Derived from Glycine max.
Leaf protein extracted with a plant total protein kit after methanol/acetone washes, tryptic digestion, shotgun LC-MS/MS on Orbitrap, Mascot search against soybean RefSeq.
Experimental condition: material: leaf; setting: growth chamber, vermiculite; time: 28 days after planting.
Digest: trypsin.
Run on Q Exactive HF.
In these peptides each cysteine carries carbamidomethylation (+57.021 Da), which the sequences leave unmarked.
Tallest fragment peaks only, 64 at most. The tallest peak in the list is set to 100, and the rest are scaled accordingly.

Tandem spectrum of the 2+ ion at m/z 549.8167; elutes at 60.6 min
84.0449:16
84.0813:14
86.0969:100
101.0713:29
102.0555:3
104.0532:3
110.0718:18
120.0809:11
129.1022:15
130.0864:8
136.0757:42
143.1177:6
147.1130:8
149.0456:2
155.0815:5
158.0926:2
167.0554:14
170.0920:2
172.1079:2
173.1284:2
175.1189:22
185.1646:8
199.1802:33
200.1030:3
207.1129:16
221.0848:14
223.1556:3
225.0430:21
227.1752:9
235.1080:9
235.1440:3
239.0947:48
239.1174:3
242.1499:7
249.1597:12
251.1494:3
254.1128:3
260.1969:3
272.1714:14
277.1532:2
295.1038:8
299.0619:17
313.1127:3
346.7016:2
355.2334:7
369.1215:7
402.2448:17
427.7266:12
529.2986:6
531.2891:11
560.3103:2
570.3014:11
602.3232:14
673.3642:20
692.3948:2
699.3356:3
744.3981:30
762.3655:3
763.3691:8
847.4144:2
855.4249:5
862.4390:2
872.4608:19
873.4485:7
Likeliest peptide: LLQAAAEGAVR
Est. probability: 0.99
Chemical formula: C47H83N15O15 | Error: -0.4 ppm | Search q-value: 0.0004 | Precursor neutral mass: 1097.619 Da | Order not fixed by the main ion series: G8-V10
Explained peaks: 86.0969 (imm(L/I)), 199.1802 (a2), 744.3981 (y8), 101.0713 (imm(Q)), 175.1189 (y1), 673.3642 (y7), 872.4608 (y9), 402.2448 (y4), 84.0449 (imm(E-H2O)), 602.3232 (y6), 427.7266 (y9-H2O++), 531.2891 (y5), 227.1752 (b2), 355.2334 (b3), 855.4249 (y9-NH3), 102.0555 (imm(E)), 158.0926 (y1-NH3)